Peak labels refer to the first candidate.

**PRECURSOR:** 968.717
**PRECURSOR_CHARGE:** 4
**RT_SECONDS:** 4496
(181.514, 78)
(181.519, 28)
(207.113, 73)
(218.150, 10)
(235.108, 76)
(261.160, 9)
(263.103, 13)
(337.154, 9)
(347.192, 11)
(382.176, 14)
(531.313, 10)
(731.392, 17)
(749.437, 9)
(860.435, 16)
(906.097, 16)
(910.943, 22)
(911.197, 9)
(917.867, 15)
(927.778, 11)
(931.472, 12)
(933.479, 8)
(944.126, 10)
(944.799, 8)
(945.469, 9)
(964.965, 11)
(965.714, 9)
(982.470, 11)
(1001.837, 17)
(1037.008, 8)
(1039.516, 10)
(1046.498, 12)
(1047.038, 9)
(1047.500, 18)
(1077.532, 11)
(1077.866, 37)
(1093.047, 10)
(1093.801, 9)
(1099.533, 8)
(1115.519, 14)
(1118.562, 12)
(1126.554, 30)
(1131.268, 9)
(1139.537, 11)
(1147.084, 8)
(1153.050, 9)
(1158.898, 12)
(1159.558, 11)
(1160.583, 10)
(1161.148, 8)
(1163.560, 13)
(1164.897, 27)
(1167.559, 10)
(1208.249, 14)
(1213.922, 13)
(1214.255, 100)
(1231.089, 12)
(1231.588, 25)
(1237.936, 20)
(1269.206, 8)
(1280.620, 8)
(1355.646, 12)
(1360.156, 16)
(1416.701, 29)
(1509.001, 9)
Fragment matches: 218.150 (y2 +AK) | 347.192 (y3 +E) | 531.313 (y5 +AL) | 731.392 (y7 +AE) | 860.435 (y8 +E) | 931.472 (y9 +A) | 1046.498 (y10 +D) | 944.126 (y25 3+) | 235.108 (b2 +YA) | 382.176 (b3 +F) | 1153.050 (b20-NH3 2+) | 207.113 (a2)
Top candidate: YAFDFNNGILSAVHQLRPDYFDELDAEAEALEAK
Confidence: 0.90
Other possibilities: none in contention
Modifications: none | Formula: C175H255N43O57 | Calculated mass: 3870.8377 Da | Explained intensity: 24% | Cleavages seen: 10 of 33 | From protein: Uncharacterized protein (CHLRE_11g467611v5, A0A2K3D7F6) | Protein's organism: Chlamydomonas reinhardtii | Neutral mass: 3870.839 Da

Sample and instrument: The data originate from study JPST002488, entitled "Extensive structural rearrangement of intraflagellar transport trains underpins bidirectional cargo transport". The material is from Chlamydomonas reinhardtii. Sample conditions: strain: CC-4422 (dhc1b-3, mt+); genotype: dhc1b-3 temperature-sensitive dynein-2 heavy chain mutant; material: cilia; treatment: 34 °C for 10 hours, in situ DSSO cross-linking; medium: Tris-acetate-phosphate (TAP); extract: DSSO cross-linked peptides, size exclusion chromatography fraction; fraction: SEC B2. Proteins were cut into peptides with trypsin. Instrument for these spectra: Orbitrap Eclipse.